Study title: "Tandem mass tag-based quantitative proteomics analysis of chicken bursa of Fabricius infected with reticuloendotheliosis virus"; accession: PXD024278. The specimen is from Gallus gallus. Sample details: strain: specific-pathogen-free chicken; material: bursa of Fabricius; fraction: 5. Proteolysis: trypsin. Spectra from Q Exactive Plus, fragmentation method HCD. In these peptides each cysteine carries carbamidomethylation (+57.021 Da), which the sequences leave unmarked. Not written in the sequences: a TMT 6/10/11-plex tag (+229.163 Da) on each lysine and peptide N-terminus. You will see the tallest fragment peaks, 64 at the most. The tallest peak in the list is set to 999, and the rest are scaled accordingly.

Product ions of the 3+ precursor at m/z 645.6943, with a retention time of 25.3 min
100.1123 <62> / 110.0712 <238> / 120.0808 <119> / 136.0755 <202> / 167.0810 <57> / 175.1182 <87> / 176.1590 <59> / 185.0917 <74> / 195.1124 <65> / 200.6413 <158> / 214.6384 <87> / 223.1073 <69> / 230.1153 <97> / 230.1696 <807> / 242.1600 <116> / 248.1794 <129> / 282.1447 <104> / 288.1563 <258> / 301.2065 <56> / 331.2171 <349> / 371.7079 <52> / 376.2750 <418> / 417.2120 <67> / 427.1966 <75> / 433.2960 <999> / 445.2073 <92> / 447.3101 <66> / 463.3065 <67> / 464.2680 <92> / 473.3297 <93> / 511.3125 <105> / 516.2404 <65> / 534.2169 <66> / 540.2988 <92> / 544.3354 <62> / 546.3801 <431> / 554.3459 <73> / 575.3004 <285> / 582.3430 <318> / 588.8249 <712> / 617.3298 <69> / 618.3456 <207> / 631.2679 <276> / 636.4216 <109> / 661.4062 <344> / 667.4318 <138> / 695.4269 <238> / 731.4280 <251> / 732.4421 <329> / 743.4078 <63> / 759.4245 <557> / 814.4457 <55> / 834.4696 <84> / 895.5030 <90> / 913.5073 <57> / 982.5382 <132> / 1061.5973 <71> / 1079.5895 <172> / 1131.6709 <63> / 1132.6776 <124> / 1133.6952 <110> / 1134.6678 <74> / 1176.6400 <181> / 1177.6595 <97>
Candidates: {"TPM(+15.99)AIPPSYADLGK": "99%"}
Mods: oxidation on M3
Mass error: +1.1 ppm
Bonds covered: 11 of 13
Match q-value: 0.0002
Source protein: Non-selective voltage-gated ion channel VDAC2 (VDAC2, A0A8V0ZV58)
Taxon: Gallus gallus
Neutral mass: 1934.061 Da
Order not shown by the fragments: P2-M3, A4-I5
Labelled peaks: imm(Y) at 136.0755, internal-PS-18 at 167.0810, internal-PS at 185.0917, internal-PP at 195.1124, whole tag at 230.1696, internal-PPS at 282.1447, b(1) at 331.2171, y(1) at 376.2750, y(2) at 433.2960, internal-PPSY at 445.2073, internal-PPSYA at 516.2404, internal-PSYAD at 534.2169, y(8)^2+ at 540.2988, y(3) at 546.3801, b(3) at 575.3004, b(4)-64 at 582.3430, y(9)^2+ at 588.8249, internal-PPSYAD at 631.2679, y(4) at 661.4062, b(5)-64 at 695.4269, a(5) at 731.4280, y(5) at 732.4421, b(5) at 759.4245, y(6) at 895.5030, y(7) at 982.5382, y(8) at 1079.5895, y(9) at 1176.6400